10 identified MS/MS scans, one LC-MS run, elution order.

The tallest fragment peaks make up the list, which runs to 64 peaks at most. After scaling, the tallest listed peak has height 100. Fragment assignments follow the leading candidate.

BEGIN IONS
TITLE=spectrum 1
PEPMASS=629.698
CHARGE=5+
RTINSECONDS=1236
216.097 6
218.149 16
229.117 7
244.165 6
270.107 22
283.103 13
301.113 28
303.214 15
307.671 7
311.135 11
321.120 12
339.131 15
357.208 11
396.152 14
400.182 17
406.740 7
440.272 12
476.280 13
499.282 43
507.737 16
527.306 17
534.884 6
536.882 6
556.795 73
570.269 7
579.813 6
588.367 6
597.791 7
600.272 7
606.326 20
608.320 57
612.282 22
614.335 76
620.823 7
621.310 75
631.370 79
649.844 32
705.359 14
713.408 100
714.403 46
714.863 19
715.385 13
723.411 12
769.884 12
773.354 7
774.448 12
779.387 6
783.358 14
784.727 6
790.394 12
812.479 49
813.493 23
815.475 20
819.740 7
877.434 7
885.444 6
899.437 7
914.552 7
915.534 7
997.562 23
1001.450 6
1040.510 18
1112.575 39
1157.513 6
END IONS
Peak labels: y(2) = 303.214, y(3) = 440.272, y(4) = 527.306, y(5) = 614.335, y(5)^2+ = 307.671, y(6) = 713.408, y(6)^2+ = 357.208, y(7) = 812.479, y(7)^2+ = 406.740, y(9) = 997.562, y(9)^2+ = 499.282, y(10) = 1112.575, y(10)^2+ = 556.795, y(11)^2+ = 606.326, y(12)^2+ = 649.844, y(16)^2+ = 885.444, y(13)-18^2+ = 705.359, y(14)-18^2+ = 769.884, b(3)-18 = 270.107, VE internal = 229.117, DGQ internal = 301.113, VDGQ internal = 400.182
Peptide: EASSGGGGSSSNFHINVEESVDGQVVSSHKR - high, 90%
Modifications: none

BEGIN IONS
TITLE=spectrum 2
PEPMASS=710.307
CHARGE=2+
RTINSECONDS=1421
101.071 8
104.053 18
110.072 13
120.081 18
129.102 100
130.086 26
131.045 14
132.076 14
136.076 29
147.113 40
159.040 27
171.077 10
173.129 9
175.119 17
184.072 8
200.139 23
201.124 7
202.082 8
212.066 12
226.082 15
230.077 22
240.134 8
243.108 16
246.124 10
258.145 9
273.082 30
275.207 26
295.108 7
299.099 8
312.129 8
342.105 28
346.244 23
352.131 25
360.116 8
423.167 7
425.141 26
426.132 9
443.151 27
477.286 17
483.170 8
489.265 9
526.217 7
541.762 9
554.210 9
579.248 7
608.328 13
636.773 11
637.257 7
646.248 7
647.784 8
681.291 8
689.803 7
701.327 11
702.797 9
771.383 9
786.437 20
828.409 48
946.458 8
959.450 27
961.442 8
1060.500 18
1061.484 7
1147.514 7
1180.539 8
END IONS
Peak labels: y(1) = 147.113, y(2) = 275.207, y(3) = 346.244, y(4) = 477.286, y(5) = 608.328, y(6) = 771.383, y(7) = 828.409, y(8) = 959.450, y(9) = 1060.500, b(1) = 159.040, b(2) = 273.082, b(3) = 360.116, b(11)^2+ = 637.257, y(1)-18 = 129.102, y(1)-17 = 130.086, b(3)-18 = 342.105, b(4)-18 = 443.151, a(1) = 131.045, NS-18 internal = 184.072, AK internal = 200.139, NS internal = 202.082, YM internal = 295.108, MGY internal = 352.131, MGYM internal = 483.170, M immonium = 104.053, Y immonium = 136.076
Peptide: (carb)-DNSTMGYMMAKK - very high, 99%
Modifications: carbamylation on the N-terminus

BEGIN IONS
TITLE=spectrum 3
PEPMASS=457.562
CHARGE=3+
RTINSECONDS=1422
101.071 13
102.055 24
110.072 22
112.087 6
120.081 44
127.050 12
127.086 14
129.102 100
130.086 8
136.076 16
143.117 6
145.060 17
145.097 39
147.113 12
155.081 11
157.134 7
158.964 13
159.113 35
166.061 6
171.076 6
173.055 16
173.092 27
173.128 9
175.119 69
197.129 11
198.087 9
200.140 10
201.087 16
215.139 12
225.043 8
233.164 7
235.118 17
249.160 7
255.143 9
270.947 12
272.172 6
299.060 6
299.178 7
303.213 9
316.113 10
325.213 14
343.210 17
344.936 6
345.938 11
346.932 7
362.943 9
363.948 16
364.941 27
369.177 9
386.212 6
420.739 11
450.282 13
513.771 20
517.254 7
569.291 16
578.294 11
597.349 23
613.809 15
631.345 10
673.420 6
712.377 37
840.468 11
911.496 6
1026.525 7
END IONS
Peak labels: y(1) = 175.119, y(2) = 303.213, y(3) = 450.282, y(4) = 597.349, y(4)^2+ = 299.178, y(5) = 712.377, y(6) = 840.468, y(6)^2+ = 420.739, y(8) = 1026.525, y(8)^2+ = 513.771, y(9)^2+ = 578.294, y(10)^2+ = 613.809, b(1) = 145.060, y(9)-18^2+ = 569.291, b(2)-18 = 198.087, AED internal = 316.113, E immonium = 102.055, R-17 immonium = 112.087, F immonium = 120.081
Peptide: (carb)-TAEDAKDFFKR - very high, 99%
Modifications: carbamylation on the N-terminus

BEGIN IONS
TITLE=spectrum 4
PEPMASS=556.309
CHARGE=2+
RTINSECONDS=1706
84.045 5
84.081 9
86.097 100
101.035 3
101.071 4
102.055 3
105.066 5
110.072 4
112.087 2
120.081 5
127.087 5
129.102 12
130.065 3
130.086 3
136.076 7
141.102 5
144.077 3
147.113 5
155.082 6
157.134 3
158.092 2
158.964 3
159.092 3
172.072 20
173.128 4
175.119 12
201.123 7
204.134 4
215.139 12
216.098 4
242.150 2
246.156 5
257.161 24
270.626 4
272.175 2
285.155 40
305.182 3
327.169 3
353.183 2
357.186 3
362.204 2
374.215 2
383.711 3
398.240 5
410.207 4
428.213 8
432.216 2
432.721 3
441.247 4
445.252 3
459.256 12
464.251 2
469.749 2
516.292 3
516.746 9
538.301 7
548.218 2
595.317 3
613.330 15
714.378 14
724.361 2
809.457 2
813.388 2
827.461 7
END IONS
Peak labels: y(1) = 147.113, y(2) = 204.134, y(3) = 305.182, y(4) = 362.204, y(5) = 459.256, y(7) = 613.330, y(8) = 714.378, y(9) = 827.461, b(1) = 101.035, b(2) = 172.072, b(3) = 285.155, b(4) = 398.240, y(1)-18 = 129.102, y(1)-17 = 130.086, y(5)-18 = 441.247, y(7)-18 = 595.317, y(9)-18 = 809.457, b(6)-18 = 538.301, a(2) = 144.077, a(3) = 257.161, GP-28 internal = 127.087, GP internal = 155.082, LT internal = 215.139, GTG internal = 216.098, TGPP internal = 353.183, K-17 immonium = 84.081, L/I immonium = 86.097
Peptide: (carb)-GAILTGPPGTGK - very high, 99%
Modifications: carbamylation on the N-terminus

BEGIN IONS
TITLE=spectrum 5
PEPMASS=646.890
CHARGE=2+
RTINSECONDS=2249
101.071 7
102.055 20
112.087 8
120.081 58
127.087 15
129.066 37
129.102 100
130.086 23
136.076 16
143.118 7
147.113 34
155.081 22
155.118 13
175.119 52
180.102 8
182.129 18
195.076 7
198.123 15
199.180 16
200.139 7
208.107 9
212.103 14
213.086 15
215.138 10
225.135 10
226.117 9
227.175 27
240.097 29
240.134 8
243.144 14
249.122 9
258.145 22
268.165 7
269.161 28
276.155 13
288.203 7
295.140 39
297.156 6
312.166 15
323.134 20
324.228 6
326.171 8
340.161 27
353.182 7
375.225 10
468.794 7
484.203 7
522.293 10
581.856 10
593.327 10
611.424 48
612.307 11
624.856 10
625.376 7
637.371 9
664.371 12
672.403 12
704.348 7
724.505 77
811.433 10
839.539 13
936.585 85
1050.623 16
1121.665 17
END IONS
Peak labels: y(1) = 175.119, y(2) = 288.203, y(5) = 611.424, y(6) = 724.505, y(7) = 839.539, y(8) = 936.585, y(8)^2+ = 468.794, y(9) = 1050.623, y(10) = 1121.665, b(2) = 243.144, b(2)-18 = 225.135, b(2)-17 = 226.117, b(3)-17 = 340.161, LPI internal = 324.228, PDL internal = 326.171, R-17 immonium = 112.087
Peptide: (carb)-KANPDLPILIR - very high, 99%
Modifications: carbamylation on the N-terminus

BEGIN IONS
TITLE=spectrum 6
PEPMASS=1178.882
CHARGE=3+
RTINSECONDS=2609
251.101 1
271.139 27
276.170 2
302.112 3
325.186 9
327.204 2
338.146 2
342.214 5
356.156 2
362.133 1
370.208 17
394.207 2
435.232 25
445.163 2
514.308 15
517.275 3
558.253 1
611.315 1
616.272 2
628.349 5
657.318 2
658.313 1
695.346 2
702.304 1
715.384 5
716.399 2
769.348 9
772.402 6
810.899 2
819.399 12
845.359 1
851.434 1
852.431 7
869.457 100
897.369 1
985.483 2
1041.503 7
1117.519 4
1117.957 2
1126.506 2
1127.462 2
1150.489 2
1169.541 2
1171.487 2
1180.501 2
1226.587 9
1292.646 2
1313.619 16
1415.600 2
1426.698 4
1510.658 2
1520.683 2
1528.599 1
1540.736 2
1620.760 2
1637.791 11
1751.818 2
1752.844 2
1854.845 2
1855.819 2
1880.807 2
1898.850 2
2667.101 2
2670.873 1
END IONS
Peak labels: y(4) = 514.308, y(5) = 628.349, y(6) = 715.384, y(7) = 772.402, y(8) = 869.457, y(8)^2+ = 435.232, y(10) = 1041.503, y(12) = 1226.587, y(13) = 1313.619, y(13)^2+ = 657.318, y(14) = 1426.698, y(15) = 1540.736, y(16) = 1637.791, y(16)^2+ = 819.399, y(17) = 1751.818, b(2) = 271.139, b(3) = 370.208, b(4) = 517.275, b(9) = 1117.519, y(8)-18 = 851.434, y(8)-17 = 852.431, y(16)-17 = 1620.760, b(15)-17 = 1880.807, a(3) = 342.214, FK internal = 276.170, WD internal = 302.112, PNL internal = 325.186, PGSN internal = 356.156
Peptide: (carb)-LNVFKNDQDTWDYTNPNLSGQGDPGSNPNKR - very high, 99%
Modifications: carbamylation on the N-terminus

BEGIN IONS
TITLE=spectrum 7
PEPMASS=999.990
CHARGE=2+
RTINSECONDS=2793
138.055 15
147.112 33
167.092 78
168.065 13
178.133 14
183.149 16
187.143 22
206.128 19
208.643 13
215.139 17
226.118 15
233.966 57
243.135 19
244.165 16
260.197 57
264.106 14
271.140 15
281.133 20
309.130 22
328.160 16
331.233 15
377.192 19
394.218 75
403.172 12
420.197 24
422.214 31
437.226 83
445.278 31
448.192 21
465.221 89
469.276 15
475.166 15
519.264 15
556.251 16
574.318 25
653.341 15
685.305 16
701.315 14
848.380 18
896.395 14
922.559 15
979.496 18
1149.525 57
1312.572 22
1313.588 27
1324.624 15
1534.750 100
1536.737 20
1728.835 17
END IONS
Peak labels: y(1) = 147.112, y(2) = 260.197, y(3) = 331.233, y(4) = 445.278, y(5) = 574.318, y(8) = 979.496, y(11) = 1324.624, y(13) = 1534.750, y(15) = 1728.835, b(11) = 1312.572, a(2) = 243.135, TEDE internal = 475.166, PITEDE internal = 685.305
Peptide: (ac)-LDGHPITEDEYLENALK - very high, 99%
Modifications: acetylation on the N-terminus

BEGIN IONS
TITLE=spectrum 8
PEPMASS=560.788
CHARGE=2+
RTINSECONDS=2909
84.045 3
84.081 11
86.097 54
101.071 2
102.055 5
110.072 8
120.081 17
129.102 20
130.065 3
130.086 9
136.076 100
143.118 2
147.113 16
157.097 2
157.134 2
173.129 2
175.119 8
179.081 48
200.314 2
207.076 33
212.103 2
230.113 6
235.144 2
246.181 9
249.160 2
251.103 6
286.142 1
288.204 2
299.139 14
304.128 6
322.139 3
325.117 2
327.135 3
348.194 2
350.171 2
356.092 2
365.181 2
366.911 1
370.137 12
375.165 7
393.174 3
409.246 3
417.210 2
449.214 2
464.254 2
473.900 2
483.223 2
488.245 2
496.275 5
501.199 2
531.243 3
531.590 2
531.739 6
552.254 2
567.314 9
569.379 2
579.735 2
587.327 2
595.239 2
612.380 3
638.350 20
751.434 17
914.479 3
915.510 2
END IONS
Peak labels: y(1) = 147.113, y(2) = 246.181, y(3) = 409.246, y(4) = 496.275, y(5) = 567.314, y(6) = 638.350, y(7) = 751.434, b(1) = 207.076, b(2) = 370.137, b(3) = 483.223, y(1)-18 = 129.102, y(1)-17 = 130.086, a(1) = 179.081, AAS-18 internal = 212.103, AAS internal = 230.113, SY internal = 251.103, ASY-18 internal = 304.128, ASY internal = 322.139, YIA internal = 348.194, SYV internal = 350.171, AASY internal = 393.174, K-17 immonium = 84.081, L/I immonium = 86.097, Y immonium = 136.076
Peptide: (carb)-YYIAASYVK - very high, 99%
Modifications: carbamylation on the N-terminus

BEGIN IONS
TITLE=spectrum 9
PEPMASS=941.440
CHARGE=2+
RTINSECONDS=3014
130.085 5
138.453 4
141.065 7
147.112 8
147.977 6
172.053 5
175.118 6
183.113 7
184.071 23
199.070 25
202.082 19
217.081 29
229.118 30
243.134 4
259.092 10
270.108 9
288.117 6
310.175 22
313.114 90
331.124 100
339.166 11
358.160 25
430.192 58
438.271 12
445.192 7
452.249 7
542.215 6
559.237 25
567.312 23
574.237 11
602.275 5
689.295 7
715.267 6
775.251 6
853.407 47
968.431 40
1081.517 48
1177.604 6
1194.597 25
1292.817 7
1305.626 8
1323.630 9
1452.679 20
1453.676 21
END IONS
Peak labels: y(1) = 147.112, y(2) = 310.175, y(3) = 438.271, y(4) = 567.312, y(7) = 853.407, y(8) = 968.431, y(9) = 1081.517, y(10) = 1194.597, y(11) = 1323.630, y(12) = 1452.679, b(2) = 202.082, b(3) = 331.124, b(4) = 430.192, b(5) = 559.237, y(1)-17 = 130.085, y(11)-18 = 1305.626, b(2)-18 = 184.071, b(3)-18 = 313.114, SE-18 internal = 199.070, SE internal = 217.081, EV internal = 229.118, EI internal = 243.134, EE internal = 259.092, EVE internal = 358.160, SEVE internal = 445.192, y(12) 13C = 1453.676
Peptide: (carb)-ASEVEEILDGNDEKYK - very high, 99%
Modifications: carbamylation on the N-terminus

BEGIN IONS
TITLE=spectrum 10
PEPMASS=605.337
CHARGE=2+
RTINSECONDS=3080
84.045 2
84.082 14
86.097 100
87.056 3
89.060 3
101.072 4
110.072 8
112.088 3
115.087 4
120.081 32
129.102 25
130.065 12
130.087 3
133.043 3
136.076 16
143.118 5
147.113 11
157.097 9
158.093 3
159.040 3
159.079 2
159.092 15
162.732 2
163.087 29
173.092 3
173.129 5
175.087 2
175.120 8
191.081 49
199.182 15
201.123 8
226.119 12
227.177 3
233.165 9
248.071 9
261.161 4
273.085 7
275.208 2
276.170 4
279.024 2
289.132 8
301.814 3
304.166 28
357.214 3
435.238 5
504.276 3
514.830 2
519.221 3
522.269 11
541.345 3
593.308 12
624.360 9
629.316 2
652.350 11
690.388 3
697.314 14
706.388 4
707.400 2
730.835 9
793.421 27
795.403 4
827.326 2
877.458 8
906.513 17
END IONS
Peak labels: y(1) = 147.113, y(2) = 275.208, y(3) = 435.238, y(4) = 522.269, y(5) = 593.308, y(6) = 706.388, y(7) = 793.421, y(8) = 906.513, b(1) = 191.081, b(2) = 304.166, b(4) = 504.276, y(1)-18 = 129.102, y(1)-17 = 130.087, a(1) = 163.087, a(2) = 276.170, LS-28 internal = 173.129, IL-28 internal = 199.182, LS internal = 201.123, IL internal = 227.177, SC(cam) internal = 248.071, C(cam)K internal = 289.132, K-17 immonium = 84.082, L/I immonium = 86.097, F immonium = 120.081, C(cam) immonium = 133.043
Peptide: (carb)-FILSLASC(cam)KK - very high, 99%
Modifications: carbamylation on the N-terminus and carbamidomethylation on C8

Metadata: The sample was sourced from Homo sapiens. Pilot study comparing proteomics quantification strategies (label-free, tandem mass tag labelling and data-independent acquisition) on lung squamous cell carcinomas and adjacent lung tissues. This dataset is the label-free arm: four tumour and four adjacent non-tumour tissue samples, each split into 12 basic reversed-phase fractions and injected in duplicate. Sample details: material: lung tissue; clinical group: lung squamous cell carcinoma tumor; method: label-free LC-MS/MS, Q Exactive, basic reversed-phase fractionation; fraction: bRPLC fraction 11. The digestion used trypsin. Fragmentation was carried out by HCD.